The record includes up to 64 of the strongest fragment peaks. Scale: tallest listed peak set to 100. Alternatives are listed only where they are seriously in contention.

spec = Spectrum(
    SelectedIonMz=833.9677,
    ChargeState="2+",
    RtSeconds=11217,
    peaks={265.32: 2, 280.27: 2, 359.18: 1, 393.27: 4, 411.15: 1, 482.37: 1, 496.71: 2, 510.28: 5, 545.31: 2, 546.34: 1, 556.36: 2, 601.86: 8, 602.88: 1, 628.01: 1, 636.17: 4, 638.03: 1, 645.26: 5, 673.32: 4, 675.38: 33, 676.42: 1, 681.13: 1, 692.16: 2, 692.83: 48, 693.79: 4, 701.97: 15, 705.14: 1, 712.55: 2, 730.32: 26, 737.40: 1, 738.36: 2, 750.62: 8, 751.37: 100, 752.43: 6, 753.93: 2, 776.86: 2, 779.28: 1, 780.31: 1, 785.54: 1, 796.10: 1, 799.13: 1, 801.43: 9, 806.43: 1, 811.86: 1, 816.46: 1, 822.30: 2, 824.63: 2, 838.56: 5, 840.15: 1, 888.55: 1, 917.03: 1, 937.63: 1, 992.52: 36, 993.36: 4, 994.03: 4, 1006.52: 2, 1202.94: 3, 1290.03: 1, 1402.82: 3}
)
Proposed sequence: (tmt)-EGSNLVYPLSLVF
P(correct): 0.99
Monoisotopic mass: 1665.9181 Da
Precursor mass error: +1.7 ppm
Intensity explained: 30%
Bonds covered: 4 of 12
Residues whose order the peaks leave open: E1-L5, P8-L11, V12-F13
Fragment ions: y6 = 675.38 | y7 = 838.56 | b5 = 730.32 | b7 = 992.52 | b11 = 1402.82 | a6 = 801.43 | y6 M+1 = 676.42 | b7 M+1 = 993.36

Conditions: Sample from Paratrimastix pyriformis. Experimental condition: material: cells; tmt channels: differential centrifugation subcellular fractions (LOPIT). The peptides come from proteins digested with trypsin. The fragmentation method was CID, and the measurements were made on Orbitrap Fusion. Fragments were measured at unit resolution, so match them within 0.5 m/z.